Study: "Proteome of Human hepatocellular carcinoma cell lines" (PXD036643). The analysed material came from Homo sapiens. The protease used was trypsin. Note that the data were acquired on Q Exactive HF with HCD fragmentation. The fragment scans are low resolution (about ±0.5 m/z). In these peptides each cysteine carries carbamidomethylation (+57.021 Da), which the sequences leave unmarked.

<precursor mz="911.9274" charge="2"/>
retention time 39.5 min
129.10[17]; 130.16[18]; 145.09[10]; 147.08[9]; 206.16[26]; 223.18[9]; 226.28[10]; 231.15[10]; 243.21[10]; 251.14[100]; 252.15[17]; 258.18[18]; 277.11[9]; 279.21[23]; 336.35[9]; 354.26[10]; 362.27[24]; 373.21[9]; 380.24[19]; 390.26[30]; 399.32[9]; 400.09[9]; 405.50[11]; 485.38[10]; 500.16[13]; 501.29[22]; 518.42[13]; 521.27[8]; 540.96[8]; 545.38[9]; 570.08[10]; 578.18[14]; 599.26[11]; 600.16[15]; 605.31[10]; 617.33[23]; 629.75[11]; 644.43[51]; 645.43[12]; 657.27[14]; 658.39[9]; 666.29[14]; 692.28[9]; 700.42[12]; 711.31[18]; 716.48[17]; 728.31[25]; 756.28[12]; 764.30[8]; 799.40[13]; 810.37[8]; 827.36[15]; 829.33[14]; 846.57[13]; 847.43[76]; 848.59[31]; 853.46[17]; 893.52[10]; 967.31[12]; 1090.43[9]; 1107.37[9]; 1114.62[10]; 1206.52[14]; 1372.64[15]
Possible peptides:
1. MFTAGSNFNHVVQNEK: firm
Modified residues: none
Formula: C79H119N23O25S
Calculated monoisotopic mass: 1821.8468 Da
Error: -3.6 ppm
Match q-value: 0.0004
Protein's organism: Homo sapiens
Measured neutral mass: 1821.840 Da
Order taken from the database: G5-N7, F8-N9, N14-E15
Labelled peaks: 129.10 = y1-H2O; 130.16 = y1-NH3; 147.08 = y1; 251.14 = a2; 258.18 = y2-H2O; 279.21 = b2; 362.27 = b3-H2O; 373.21 = y3-NH3; 380.24 = b3; 390.26 = y3; 501.29 = y4-NH3; 518.42 = y4; 617.33 = y5; 644.43 = b12-H2O²⁺; 692.28 = b7-NH3; 716.48 = y6; 846.57 = y15²⁺; 853.46 = y7; 1090.43 = b10-NH3; 1114.62 = y9; 1206.52 = b11; 1372.64 = y12